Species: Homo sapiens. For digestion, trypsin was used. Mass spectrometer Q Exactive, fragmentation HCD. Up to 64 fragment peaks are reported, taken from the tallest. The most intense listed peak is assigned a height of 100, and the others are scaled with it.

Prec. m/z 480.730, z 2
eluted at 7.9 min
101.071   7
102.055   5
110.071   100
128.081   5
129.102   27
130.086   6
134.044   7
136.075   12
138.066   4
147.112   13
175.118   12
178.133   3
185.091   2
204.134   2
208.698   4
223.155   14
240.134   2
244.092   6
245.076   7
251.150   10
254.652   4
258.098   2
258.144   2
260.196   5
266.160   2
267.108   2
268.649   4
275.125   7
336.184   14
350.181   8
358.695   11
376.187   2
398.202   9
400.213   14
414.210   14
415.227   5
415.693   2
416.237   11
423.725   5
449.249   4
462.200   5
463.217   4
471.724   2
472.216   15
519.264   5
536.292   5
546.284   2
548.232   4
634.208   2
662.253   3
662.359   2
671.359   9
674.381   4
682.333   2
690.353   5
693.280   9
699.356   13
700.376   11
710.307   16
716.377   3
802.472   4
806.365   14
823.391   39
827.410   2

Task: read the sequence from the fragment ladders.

Precursor neutral mass is 959.445 Da (m/z 480.730, charge state 2+).

y ladder as read from the C-terminus, with water plus a proton (19.018) as the base:
y1 134.044: +115.026 = D
y? 710.307: +576.263 = residues left unassigned
y? 823.391: +113.084 = L/I
Difference between MH+ and the last y ion: 137.06 = H

Starting from a proton (1.007), the b series reads from the N-terminus:
b2 251.150: +250.143 = a gap, perhaps H + L/I
b4 536.292: +285.142 = a gap, perhaps E + R, or V + W
b5 699.356: +163.064 = Y
b6 827.410: +128.054 = Q
MH+ - H2O - last b ion: 115.03 = D

Putting the steps together: HL[285.142]YQD. This is not a full sequence. Mass does not tell L from I, so L stands for either.

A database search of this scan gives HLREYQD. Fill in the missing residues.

285.142 Da is RE, whose residues add up to 285.144.
Whole peptide: calculated 959.446 Da, measured 959.445.

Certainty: 95%
Fragment matches: y1 = 134.04; y5 = 710.31; y6 = 823.39; b2 = 251.15; b4 = 536.29; b4^2+ = 268.65; b5 = 699.36; b5^2+ = 350.18; b6 = 827.41; b6^2+ = 414.21; y2-H2O = 244.09; y2-NH3 = 245.08; y5-NH3 = 693.28; y6-NH3 = 806.37; b4-NH3 = 519.26; b5-NH3 = 682.33; a2 = 223.16; a5 = 671.36; precursor-H2O^2+ = 471.72; precursor-NH3^2+ = 472.22; Imm-Q = 101.07; Imm-E = 102.06; Imm-H = 110.07; Imm-Y = 136.08